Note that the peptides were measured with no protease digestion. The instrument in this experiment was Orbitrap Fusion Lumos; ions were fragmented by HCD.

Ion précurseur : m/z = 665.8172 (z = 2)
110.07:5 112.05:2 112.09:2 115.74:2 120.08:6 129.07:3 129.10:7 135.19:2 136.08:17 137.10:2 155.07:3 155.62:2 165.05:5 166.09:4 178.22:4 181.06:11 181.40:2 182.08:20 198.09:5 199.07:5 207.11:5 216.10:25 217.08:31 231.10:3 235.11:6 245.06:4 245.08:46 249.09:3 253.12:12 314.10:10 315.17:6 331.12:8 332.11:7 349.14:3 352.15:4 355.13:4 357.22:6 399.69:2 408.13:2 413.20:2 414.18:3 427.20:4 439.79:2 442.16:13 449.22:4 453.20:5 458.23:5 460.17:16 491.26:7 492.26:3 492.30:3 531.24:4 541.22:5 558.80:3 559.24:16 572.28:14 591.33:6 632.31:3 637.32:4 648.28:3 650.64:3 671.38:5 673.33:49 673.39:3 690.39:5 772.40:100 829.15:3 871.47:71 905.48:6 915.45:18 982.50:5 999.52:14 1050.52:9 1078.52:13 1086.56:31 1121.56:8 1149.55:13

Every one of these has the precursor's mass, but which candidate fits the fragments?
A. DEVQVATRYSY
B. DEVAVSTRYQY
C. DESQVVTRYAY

C, which is DESQVVTRYAY. b and y ions that find a matching peak: 4 for A, 4 for B and 16 for C.

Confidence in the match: 0.99
Interpreted peaks:
112.09: immonium R-NH3
136.08: immonium Y
182.08: y1
198.09: internal SQ-H2O
216.10: internal SQ
217.08: a2
235.11: y2-H2O
245.08: b2
253.12: y2
314.10: b3-H2O
315.17: internal SQV
332.11: b3
357.22: internal VTR
442.16: b4-H2O
449.22: b8-H2O^2
458.23: b8^2
460.17: b4
491.26: y8-H2O^2
492.26: internal TRYA
531.24: a5
541.22: b5-H2O
559.24: b5
572.28: y4
673.33: y5
772.40: y6
871.47: y7
915.45: b8
982.50: y8-NH3
999.52: y8
1050.52: a9
1078.52: b9
1086.56: y9
1121.56: a10
1149.55: b10